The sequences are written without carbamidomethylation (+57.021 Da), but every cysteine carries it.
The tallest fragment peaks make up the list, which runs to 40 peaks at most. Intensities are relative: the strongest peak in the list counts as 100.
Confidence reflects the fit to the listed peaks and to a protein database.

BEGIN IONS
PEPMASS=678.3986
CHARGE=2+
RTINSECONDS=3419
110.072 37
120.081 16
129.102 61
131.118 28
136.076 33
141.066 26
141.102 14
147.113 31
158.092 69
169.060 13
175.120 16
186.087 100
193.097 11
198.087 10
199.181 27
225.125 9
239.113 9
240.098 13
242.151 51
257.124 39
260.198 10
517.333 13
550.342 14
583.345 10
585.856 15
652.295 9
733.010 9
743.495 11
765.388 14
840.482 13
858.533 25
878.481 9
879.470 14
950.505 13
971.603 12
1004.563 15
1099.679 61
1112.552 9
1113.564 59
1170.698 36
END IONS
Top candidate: NAAGALDLLKELK
Estimated confidence: very high
Modified residues: none
Monoisotopic mass: 1354.7820 Da
Precursor error: +0.5 ppm
Bonds covered: 8 of 12
Interpreted peaks:
* 129.102 = y1-18
* 147.113 = y1
* 158.092 = a2
* 169.060 = b2-17
* 186.087 = b2
* 239.113 = b3-18
* 240.098 = b3-17
* 242.151 = int. GAL
* 257.124 = b3
* 260.198 = y2
* 517.333 = y4
* 550.342 = y10^2+
* 585.856 = y11^2+
* 743.495 = y6
* 858.533 = y7
* 971.603 = y8
* 1099.679 = y10
* 1170.698 = y11

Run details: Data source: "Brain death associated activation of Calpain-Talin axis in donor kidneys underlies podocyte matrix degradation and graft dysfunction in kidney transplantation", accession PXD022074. The specimen is from Homo sapiens. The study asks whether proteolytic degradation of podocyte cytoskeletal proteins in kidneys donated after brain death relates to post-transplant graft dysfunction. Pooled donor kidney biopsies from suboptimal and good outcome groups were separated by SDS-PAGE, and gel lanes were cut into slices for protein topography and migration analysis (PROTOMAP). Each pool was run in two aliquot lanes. The sample: run type: fraction series; material: kidney cortex biopsy, pooled; fraction: gel slice 16. The proteins had been digested by trypsin. Instrument = Q Exactive HF.